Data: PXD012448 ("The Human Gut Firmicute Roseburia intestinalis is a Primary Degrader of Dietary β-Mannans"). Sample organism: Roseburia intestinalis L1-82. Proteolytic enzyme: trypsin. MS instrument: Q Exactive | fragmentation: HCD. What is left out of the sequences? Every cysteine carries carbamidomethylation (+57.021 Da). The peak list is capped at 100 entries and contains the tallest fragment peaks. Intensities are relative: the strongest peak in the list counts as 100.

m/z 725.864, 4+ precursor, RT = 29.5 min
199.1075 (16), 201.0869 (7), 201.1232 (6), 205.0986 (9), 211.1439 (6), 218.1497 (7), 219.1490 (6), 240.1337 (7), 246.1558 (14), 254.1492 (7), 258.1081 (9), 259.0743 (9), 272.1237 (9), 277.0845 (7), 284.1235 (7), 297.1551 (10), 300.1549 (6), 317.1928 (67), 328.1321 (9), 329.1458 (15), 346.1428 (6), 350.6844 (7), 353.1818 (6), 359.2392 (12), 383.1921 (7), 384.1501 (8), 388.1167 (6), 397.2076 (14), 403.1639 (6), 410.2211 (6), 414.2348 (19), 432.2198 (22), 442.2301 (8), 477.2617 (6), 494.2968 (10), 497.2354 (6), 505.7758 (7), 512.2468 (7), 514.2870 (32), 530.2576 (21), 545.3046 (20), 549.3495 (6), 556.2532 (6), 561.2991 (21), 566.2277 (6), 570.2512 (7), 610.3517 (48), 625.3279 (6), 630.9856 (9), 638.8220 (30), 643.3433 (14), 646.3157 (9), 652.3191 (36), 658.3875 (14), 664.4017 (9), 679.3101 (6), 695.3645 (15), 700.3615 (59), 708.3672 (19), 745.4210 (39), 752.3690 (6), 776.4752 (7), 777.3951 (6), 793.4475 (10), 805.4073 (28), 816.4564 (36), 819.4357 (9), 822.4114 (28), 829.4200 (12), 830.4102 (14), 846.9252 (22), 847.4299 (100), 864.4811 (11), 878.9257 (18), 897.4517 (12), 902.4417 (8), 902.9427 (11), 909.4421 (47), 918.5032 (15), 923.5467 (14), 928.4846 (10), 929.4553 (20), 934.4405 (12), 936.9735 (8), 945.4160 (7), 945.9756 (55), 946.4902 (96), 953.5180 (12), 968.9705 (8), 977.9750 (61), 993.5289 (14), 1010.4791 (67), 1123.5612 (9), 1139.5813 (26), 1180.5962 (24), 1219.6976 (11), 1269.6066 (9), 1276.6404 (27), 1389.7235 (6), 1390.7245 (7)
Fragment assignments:
mz,ion
246.1558,y2
317.1928,y3
432.2198,y4
545.3046,y5
658.3875,y6
745.4210,y7
816.4564,y8
953.5180,y9
477.2617,y9(2+)
505.7758,y10(2+)
1139.5813,y11
1276.6404,y12
638.8220,y12(2+)
1389.7235,y13
695.3645,y13(2+)
805.4073,y15(2+)
878.9257,y16(2+)
929.4553,y17(2+)
977.9750,y18(2+)
652.3191,y18(3+)
530.2576,b5
643.3433,b6
700.3615,b7
350.6844,b7(2+)
847.4299,b8
946.4902,b9
646.3157,b12(2+)
909.4421,b26(3+)
846.9252,y16-CH4SO(2+)
897.4517,y17-CH4SO(2+)
945.9756,y18-CH4SO(2+)
968.9705,y18-H2O(2+)
240.1337,b2-H2O
297.1551,b3-H2O
512.2468,b5-H2O
625.3279,b6-H2O
829.4200,b8-H2O
830.4102,b8-NH3
928.4846,b9-H2O
819.4357,a8
918.5032,a9
199.1075,int(PT)
201.1232,int(SL)
205.0986,int(GF)
258.1081,int(DAA)
300.1549,int(IDA)
328.1321,int(PTM(ox)-H2O)
346.1428,int(PTM(ox))
403.1639,int(PTM(ox)G)
566.2277,int(PTM(ox)GY)
679.3101,int(PTM(ox)GYL)
1390.7245,y13 M+1
Possible peptides:
1. KEGNTIGFVPTM(ox)GYLHEGHASLIDAAR | 0.99
Elemental formula: C127H198N36O40S | Calculated mass: 2899.4287 Da | Explained intensity: 65% | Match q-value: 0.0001 | From protein: Pantothenate synthetase (panC, C7GCJ0) | Position in protein: 19-45 | Organism: Roseburia intestinalis | Order taken from the database: K1-T5, G13-Y14